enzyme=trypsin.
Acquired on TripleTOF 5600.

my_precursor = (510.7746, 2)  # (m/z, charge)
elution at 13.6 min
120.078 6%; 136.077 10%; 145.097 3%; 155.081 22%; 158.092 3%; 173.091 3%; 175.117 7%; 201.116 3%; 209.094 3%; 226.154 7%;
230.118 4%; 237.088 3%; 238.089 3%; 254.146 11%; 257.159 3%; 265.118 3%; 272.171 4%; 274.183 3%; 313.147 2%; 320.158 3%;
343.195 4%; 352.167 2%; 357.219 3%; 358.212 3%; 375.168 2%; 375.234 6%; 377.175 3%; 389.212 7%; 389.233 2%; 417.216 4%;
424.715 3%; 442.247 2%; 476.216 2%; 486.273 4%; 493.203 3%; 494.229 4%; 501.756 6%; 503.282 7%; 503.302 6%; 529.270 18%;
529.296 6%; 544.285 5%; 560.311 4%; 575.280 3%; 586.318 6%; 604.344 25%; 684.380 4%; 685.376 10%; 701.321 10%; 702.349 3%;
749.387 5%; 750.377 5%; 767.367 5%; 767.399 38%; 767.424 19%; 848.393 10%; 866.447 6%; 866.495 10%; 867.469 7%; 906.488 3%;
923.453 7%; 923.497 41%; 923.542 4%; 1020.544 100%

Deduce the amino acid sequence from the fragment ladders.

Precursor at m/z 510.7746 and 2+, hence neutral mass 1019.535 Da.

Here is the y series, read from the C-terminus and starting from water plus a proton (19.018):
y1 175.117: +156.099 = R
y2 274.183: +99.066 = V
y3 375.234: +101.051 = T
y4 503.302: +128.068 = Q
y5 604.344: +101.042 = T
y6 767.399: +163.055 = Y
y(n) 923.497: +156.098 = a gap consistent with R, or G + V
Last y -> MH+ (whole peptide): 97.04 = P

b fragments, read from the N-terminus, starting with one proton (1.007):
b2 155.081: +154.074 = a gap consistent with G + P
b3 254.146: +99.065 = V
b4 417.216: +163.070 = Y

From b 155.081, y 923.497 and the neutral mass: 57.03 = G

It matches PGVYTQTVR, which is 1019.540 Da by calculation.

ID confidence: confident
Fragment ions:
m/z 136.08: Imm-Y
m/z 155.08: b2+
m/z 158.09: y1-NH3+
m/z 175.12: y1+
m/z 226.15: a3+
m/z 230.12: int(TQ)
m/z 254.15: b3+
m/z 257.16: y2-NH3+
m/z 265.12: int(YT)
m/z 274.18: y2+
m/z 320.16: int(GVY)
m/z 357.22: y3-H2O+
m/z 358.21: y3-NH3+
m/z 375.23: y3+
m/z 389.21: a4+
m/z 417.22: b4+
m/z 486.27: y4-NH3+
m/z 494.23: int(YTQT)
m/z 501.76: parent-H2O++
m/z 503.30: y4+
m/z 586.32: y5-H2O+
m/z 604.34: y5+
m/z 749.39: y6-H2O+
m/z 750.38: y6-NH3+
m/z 767.40: y6+
m/z 866.50: y7+
m/z 906.49: y8-NH3+
m/z 923.50: y8+
m/z 1020.54: parent+